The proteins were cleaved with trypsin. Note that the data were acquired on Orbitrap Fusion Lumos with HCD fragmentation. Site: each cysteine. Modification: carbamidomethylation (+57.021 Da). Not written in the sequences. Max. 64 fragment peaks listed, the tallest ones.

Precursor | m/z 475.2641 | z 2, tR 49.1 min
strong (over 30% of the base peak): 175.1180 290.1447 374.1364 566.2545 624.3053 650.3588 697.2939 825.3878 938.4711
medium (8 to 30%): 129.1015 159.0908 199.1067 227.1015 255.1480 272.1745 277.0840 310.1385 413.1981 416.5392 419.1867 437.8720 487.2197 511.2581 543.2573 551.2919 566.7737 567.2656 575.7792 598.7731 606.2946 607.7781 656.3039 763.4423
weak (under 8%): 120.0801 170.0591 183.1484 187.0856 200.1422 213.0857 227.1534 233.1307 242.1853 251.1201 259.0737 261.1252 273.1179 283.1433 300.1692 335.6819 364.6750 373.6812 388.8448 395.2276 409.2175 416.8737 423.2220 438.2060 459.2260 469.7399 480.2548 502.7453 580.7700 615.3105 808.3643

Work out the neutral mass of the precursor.
The calculation (m/z − 1.00728) × 2 returns 948.514 Da.

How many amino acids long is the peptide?
8 residues in total.

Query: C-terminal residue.
Arginine, written R.

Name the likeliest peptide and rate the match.
- WLVAAYAR [confident, 99%]

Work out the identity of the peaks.
immonium W = 159.0908; y(1) = 175.1180; a(2) = 272.1745; b(2) = 300.1692; y(3) = 409.2175; y(4) = 480.2548; y(5) = 551.2919; y(6) = 650.3588; y(7) = 763.4423

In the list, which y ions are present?
y1, y3, y4, y5, y6 and y7.

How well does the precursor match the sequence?
Against the calculated m/z of 475.2663, the error is -4.7 ppm.

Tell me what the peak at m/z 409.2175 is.
m/z 409.2175 = y(3); the last 3 residues (YAR), charge 1+.

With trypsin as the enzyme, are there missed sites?
There are none.